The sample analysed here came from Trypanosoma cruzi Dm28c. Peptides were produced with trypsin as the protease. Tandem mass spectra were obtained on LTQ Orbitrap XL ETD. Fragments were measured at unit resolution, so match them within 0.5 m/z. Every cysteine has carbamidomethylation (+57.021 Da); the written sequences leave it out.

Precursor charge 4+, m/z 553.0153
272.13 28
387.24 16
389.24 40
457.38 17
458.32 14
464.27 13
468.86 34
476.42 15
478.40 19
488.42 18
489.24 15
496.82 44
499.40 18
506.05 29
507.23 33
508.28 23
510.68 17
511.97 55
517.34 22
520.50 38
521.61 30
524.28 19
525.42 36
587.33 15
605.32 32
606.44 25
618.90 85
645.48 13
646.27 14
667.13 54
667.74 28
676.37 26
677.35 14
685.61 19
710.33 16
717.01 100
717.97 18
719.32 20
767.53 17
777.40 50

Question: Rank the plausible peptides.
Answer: GEDHFVHPSTEPVTAESIEK (confidence 99%)

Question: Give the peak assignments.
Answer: 389.24 (y3) | 476.42 (y4) | 605.32 (y5) | 676.37 (y6) | 777.40 (y7) | 618.90 (b11 2+) | 667.13 (b12 2+) | 717.01 (b13 2+) | 767.53 (b14 2+) | 511.97 (b14 3+) | 587.33 (y5-H2O) | 677.35 (y6 iso1)

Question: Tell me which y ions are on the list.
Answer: y3, y4, y5, y6 and y7.